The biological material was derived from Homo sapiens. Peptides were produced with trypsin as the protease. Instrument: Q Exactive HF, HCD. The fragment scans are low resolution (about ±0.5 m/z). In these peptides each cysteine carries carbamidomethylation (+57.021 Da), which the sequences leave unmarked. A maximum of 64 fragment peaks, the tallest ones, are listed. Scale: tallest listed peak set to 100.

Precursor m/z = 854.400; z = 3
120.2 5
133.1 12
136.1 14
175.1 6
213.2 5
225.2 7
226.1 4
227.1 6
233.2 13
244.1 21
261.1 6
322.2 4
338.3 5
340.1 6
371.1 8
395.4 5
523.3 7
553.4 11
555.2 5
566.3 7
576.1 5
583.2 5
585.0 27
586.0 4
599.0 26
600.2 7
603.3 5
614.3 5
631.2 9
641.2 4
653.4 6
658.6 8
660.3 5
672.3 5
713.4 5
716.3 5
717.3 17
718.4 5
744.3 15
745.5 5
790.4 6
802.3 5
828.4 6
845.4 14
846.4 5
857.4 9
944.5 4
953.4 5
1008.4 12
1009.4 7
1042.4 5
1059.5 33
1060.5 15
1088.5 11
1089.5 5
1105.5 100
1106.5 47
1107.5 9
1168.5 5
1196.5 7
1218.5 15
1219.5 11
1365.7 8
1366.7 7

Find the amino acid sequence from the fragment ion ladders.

In neutral form, the 3+ precursor at m/z 854.400 has a mass of 2560.178 Da.

Stepping through the y ions from the C-terminus, beginning from water plus a proton (19.018):
y1 175.1: +156.1 = R
y2 322.2: +147.1 = F
y4 523.3: +201.1 = perhaps N + S (order unknown)
y5 660.3: +137.0 = H
y6 717.3: +57.0 = G
y7 845.4: +128.1 = K/Q
y8 1008.4: +163.0 = Y
y9 1105.5: +97.1 = P
y10 1218.5: +113.0 = L/I
y11 1365.7: +147.2 = F
Remainder from the last y ion to MH+: 1195.5 = an unresolved gap

b series (read from the N-terminus; start 1.007, a proton):
b2 244.1: +243.1 = perhaps D + K/Q, or E + N, or G + W, or R + S (order unknown)
b? 631.2: +387.1 = an unresolved gap
b? 744.3: +113.1 = L/I
b? 857.4: +113.1 = L/I
b? 944.5: +87.1 = S
b? 1059.5: +115.0 = D
b? 1196.5: +137.0 = H

These steps get as far as [gap 243.1][gap 387.1]LLSDHFLPY(K/Q)GH[gap 201.1]FR, leaving the gaps open. Each L may be isoleucine.

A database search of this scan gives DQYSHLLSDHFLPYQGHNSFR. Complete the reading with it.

DQ weighs 243.086, for the gap of 243.1.
YSH weighs 387.154, for the gap of 387.1.
NS weighs 201.075, for the gap of 201.1.
Calculated mass 2560.188 Da; observed 2560.178 Da.

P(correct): 0.99
Marked peaks:
ion	m/z
y1	175.1
y2	322.2
y4	523.3
y5	660.3
y6	717.3
y7	845.4
y8	1008.4
y9	1105.5
y9++	553.4
y10	1218.5
y11	1365.7
b2	244.1
b5	631.2
b6	744.3
b7	857.4
b8	944.5
b9	1059.5
b10	1196.5
b10++	599.0
b11++	672.3
y7-NH3	828.4
y9-NH3	1088.5
b2-NH3	227.1
b5-NH3	614.3
b9-NH3	1042.4
a6	716.3
imm. F	120.2
imm. Y	136.1
y6 M+1	718.4
b6 M+1	745.5
y7 M+1	846.4
y8 M+1	1009.4
b9 M+1	1060.5
y9-NH3 M+1	1089.5
y9 M+1	1106.5
y10 M+1	1219.5
y11 M+1	1366.7